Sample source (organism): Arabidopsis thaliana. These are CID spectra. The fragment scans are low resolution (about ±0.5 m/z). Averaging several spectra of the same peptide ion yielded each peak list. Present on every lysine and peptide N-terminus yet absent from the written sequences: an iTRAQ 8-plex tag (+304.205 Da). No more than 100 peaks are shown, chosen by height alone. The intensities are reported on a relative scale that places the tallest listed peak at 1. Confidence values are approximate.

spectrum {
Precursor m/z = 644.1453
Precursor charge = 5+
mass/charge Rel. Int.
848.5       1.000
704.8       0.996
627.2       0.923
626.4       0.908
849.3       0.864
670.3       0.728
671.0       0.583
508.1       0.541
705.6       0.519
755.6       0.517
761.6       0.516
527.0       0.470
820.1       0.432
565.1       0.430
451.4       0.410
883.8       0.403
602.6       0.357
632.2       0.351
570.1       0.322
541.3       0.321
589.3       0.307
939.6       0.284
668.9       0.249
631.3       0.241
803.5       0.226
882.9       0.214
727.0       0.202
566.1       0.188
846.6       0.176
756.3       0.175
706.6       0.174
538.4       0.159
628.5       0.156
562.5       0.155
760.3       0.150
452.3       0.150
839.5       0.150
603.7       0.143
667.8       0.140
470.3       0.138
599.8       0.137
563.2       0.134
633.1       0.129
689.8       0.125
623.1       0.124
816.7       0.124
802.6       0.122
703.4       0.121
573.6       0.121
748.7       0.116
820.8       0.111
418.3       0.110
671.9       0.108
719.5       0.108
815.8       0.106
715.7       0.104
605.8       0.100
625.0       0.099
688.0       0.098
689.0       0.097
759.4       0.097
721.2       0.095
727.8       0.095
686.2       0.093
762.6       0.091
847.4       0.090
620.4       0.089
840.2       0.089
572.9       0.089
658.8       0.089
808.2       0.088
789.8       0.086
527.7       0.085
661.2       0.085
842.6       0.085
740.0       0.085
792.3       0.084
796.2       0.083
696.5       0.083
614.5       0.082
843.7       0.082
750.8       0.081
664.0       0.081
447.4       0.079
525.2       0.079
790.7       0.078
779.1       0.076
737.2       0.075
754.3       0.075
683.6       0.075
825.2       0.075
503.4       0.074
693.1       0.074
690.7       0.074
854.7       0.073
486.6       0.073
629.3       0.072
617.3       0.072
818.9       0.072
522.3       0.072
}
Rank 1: EHNMLGGFAFIGEGIPVATGAAFSSK, confident, 99%
Calculated monoisotopic mass: 3215.6899 Da | Share of listed intensity explained: 17% | Bond coverage: 7 of 25 | From protein: Pyruvate dehydrogenase E1 component subunit alpha-3, chloroplastic (PDH-E1 ALPHA, O24457) | Position in protein: 182-207 | Taxon: Arabidopsis thaliana | Residues the ladder does not order: E1-G7, F8-I11, G14-I15, P16-S24
Labelled peaks: {"451.4": "y(1)", "452.3": "y(1) M+1", "522.3": "b(7)^2+", "538.4": "y(2)", "755.6": "y(13)^2+", "761.6": "b(11)^2+", "820.1": "y(14)^2+", "848.5": "y(15)^2+", "854.7": "b(13)^2+", "939.6": "b(15)^2+"}